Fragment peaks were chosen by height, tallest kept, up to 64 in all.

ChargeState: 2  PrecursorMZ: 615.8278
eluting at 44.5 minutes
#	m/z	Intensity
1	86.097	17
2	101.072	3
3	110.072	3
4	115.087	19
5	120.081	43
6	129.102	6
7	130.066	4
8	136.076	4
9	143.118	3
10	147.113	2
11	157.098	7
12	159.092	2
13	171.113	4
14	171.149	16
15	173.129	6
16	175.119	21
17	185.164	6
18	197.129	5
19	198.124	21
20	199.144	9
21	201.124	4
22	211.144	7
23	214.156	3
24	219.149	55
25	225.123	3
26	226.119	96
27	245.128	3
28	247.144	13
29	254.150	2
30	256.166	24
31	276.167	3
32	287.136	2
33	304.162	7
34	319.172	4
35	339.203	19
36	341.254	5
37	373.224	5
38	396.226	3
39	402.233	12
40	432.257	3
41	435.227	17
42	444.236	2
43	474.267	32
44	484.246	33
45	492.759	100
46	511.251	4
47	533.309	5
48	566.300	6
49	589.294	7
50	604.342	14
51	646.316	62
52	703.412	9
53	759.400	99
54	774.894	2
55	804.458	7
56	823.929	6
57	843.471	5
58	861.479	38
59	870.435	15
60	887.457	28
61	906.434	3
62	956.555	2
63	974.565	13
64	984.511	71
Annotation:
175.12: y1
304.16: y2
474.27: y4
589.29: y5
646.32: y6
759.40: y7
887.46: y8
444.24: y8^2+
984.51: y9
492.76: y9^2+
247.14: b2
287.14: y2-NH3
870.44: y8-NH3
435.23: y8-H2O^2+
484.25: y9-NH3^2+
219.15: a2
143.12: LG-CO internal
171.11: LG internal
198.12: PQ-CO internal
226.12: PQ internal
245.13: FP internal
339.20: PQL internal
396.23: PQLG internal
511.25: PQLGD internal
86.10: imm L/I
101.07: imm Q
120.08: imm F
Best hit: VFPQLGDAVER
Confidence in the match: secure
Modified residues: none | Monoisotopic mass: 1229.6404 Da | Explained intensity: 74% | Observed mass: 1229.641 Da

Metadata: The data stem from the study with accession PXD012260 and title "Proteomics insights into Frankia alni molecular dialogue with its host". The sample was prepared from Frankia alni ACN14a. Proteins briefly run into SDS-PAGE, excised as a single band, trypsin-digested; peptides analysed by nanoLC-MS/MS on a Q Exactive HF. Conditions of this sample: strain: ACN14a. Protein cleavage by trypsin.